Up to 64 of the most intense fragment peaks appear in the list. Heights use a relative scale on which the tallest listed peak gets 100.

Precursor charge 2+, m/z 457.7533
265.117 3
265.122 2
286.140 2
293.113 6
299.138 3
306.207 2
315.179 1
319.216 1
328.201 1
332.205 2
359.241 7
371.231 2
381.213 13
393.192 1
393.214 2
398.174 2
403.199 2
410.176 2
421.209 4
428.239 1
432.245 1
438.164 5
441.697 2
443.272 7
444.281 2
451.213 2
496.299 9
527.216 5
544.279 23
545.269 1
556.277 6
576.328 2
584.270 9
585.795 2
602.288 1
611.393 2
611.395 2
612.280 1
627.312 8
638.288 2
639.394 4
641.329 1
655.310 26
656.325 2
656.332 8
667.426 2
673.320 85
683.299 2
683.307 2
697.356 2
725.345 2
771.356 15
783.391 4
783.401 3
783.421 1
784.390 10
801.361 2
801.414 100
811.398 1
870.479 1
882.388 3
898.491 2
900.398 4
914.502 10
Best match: IKEYYAK
Reliability: very high, 99%
Monoisotopic mass: 913.4909 Da; Cleavages seen: 5 of 6; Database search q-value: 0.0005; From protein: Adenylate kinase (adk, A0A3M7L7U9); Taxon: Chryseobacterium nematophagum; Precursor neutral mass: 913.492 Da; Order not fixed by the main ion series: A6-K7
Annotated peaks: 801.414 -> y6, 673.320 -> y5, 655.310 -> y5-H2O, 544.279 -> y4, 381.213 -> y3, 784.390 -> y6-NH3, 914.502 -> p, 584.270 -> int. KEYY, 293.113 -> int. EY, 527.216 -> int. EYYA, 421.209 -> int. KEY, 783.401 -> y6-H2O, 265.117 -> int. EY-CO, 371.231 -> b3, 697.356 -> b5, 403.199 -> int. KEY-H2O, 398.174 -> int. YYA

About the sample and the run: The sample derives from Chryseobacterium nematophagum. Sample conditions: material: culture supernatant (secreted proteins); time: overnight culture; extract: TCA precipitation. Digestion was done with trypsin. What were the spectra measured on? timsTOF HT.